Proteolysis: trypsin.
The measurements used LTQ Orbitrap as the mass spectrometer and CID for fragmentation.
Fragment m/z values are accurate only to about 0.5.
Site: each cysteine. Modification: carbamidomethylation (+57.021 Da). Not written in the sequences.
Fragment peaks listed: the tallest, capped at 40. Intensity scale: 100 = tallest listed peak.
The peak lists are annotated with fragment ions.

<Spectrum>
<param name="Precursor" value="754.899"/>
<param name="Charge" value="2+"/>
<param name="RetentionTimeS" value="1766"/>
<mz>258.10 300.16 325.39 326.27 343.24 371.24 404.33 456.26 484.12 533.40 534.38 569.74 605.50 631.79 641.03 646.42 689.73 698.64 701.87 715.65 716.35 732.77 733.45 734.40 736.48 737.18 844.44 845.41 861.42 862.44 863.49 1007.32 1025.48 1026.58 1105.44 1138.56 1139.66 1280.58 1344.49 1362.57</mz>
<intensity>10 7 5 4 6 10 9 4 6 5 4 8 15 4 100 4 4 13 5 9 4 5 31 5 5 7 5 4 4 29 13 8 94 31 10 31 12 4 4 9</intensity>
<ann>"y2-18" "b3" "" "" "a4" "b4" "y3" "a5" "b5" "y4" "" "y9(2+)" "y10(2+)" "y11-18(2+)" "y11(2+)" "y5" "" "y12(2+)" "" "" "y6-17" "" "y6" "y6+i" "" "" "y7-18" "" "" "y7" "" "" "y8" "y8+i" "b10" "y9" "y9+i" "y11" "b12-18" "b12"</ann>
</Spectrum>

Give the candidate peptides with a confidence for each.
LDAAIYESLEKEK
Probability: 0.99

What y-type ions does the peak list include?
y3, y4, y5, y6, y7, y8, y9, y10, y11 and y12.

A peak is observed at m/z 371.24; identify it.
The ion at m/z 371.24 is b4, corresponding to the first 4 residues (LDAA), charge 1+.

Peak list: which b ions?
b3, b4, b5, b10 and b12.

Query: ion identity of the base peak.
The signal at m/z 641.03 corresponds to y11(2+), namely the last 11 residues (AAIYESLEKEK), charge 2+.